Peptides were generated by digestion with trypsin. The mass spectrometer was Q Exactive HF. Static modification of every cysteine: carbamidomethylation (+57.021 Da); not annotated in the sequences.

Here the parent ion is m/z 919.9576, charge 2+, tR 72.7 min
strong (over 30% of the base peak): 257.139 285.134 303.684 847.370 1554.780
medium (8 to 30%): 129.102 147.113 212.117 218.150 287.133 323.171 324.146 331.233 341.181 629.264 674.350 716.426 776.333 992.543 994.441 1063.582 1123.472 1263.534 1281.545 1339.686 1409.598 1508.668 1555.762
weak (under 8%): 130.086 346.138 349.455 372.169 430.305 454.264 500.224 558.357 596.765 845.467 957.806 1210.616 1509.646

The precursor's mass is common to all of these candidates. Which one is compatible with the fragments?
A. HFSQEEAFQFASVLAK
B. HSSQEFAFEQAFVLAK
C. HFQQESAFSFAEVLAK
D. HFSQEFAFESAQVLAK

Selected: D, HFSQEFAFESAQVLAK.

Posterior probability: 0.99
Explained peaks:
b2 285.134
a2 257.139
b7 847.370
y14 1554.780
y2 218.150
b12 1409.598
y3 331.233
b8 994.441
b9 1123.472
b5 629.264
y1-H2O 129.102
b6 776.333
y1 147.113
y10 1063.582
b11 1281.545
y7 716.426
y9 992.543
b11-H2O 1263.534
y12 1339.686
b13 1508.668
int. SAQ 287.133
y8 845.467
b10-H2O^2+ 596.765
y1-NH3 130.086
y4 430.305
y5 558.357
b3 372.169
b4 500.224